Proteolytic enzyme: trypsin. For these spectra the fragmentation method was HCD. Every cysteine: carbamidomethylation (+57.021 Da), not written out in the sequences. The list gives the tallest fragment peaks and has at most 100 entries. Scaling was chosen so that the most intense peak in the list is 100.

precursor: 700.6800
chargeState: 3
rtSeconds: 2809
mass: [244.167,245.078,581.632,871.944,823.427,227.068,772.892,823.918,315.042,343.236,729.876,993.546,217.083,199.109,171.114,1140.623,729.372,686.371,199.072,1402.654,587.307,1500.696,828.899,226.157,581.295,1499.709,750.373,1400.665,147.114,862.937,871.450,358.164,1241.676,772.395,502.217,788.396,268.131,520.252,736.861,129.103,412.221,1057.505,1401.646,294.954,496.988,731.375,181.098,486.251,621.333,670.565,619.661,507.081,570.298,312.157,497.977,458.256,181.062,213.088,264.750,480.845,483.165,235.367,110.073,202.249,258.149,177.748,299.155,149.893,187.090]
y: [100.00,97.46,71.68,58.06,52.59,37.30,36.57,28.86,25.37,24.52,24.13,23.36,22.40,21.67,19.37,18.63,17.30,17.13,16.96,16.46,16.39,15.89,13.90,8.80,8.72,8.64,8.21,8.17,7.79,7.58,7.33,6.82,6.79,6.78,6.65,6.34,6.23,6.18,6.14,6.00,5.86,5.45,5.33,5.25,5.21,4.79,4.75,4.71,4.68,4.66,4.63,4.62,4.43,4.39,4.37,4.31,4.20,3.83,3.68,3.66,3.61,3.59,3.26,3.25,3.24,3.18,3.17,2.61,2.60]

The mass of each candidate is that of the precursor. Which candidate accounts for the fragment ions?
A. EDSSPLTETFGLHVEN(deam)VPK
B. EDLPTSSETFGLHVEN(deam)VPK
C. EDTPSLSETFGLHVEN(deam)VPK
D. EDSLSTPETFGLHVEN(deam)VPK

B
Per candidate, the matched b and y ions number 13 for A, 17 for B, 14 for C and 13 for D.

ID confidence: 99%
Labelled peaks: 110.073 is Imm-H; 129.103 is y1-H2O; 147.114 is y1; 171.114 is int. GL; 181.098 is int. PT-H2O; 199.109 is int. PT; 217.083 is a2; 226.157 is y2-H2O; 227.068 is b2-H2O; 244.167 is y2; 245.078 is b2; 312.157 is int. N(deam)VP; 343.236 is y3; 358.164 is b3; 412.221 is y7 2+; 458.256 is y4; 502.217 is int. PTSSE; 581.632 is y16 3+; 587.307 is y5; 621.333 is y11 2+; 686.371 is y6; 729.372 is y13 2+; 729.876 is y13 2+ iso1; 772.892 is y14 2+; 823.427 is y7; 862.937 is y16-H2O 2+; 871.944 is y16 2+; 993.546 is y9; 1140.623 is y10; 1241.676 is y11